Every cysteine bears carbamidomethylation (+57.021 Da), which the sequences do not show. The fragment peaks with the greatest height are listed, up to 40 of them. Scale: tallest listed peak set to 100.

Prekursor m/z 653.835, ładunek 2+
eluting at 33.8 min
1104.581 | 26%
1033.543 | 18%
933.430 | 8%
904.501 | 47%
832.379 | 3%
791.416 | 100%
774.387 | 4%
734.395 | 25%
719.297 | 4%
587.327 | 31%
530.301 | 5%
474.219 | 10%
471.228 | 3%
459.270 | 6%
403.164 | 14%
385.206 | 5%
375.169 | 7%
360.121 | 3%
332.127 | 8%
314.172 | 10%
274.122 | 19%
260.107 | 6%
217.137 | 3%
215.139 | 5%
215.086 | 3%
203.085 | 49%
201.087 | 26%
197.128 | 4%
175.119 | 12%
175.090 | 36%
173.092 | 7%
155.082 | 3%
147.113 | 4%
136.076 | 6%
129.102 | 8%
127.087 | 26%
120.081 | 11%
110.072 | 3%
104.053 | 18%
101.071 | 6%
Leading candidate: AMAELGFGANAVR (near certain)
Modified residues: none | Formula: C56H91N17O17S | Monoisotopic mass: 1305.6500 Da | Backbone bonds with an ion: 9 of 12 | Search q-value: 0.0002 | Order not fixed by the main ion series: A1-M2, N10-V12
What each peak is: {"791.416": "y8+", "203.085": "b2+", "904.501": "y9+", "175.090": "a2+", "587.327": "y6+", "201.087": "internal-AE", "1104.581": "y11+", "734.395": "y7+", "274.122": "b3+", "1033.543": "y10+", "104.053": "imm(M)", "403.164": "b4+", "175.119": "y1+", "120.081": "imm(F)", "314.172": "internal-AEL", "332.127": "internal-MAE", "375.169": "a4+", "173.092": "internal-AE-CO", "459.270": "y4+", "530.301": "y5+", "774.387": "y8-NH3+"}

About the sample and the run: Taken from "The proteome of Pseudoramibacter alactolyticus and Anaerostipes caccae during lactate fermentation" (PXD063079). The study's record names Anaerostipes caccae and Pseudoramibacter alactolyticus. Sample conditions: material: cells; time: mid-exponential phase. The protein sample was treated with trypsin for digestion. Tandem mass spectra were obtained on Q Exactive by means of HCD fragmentation.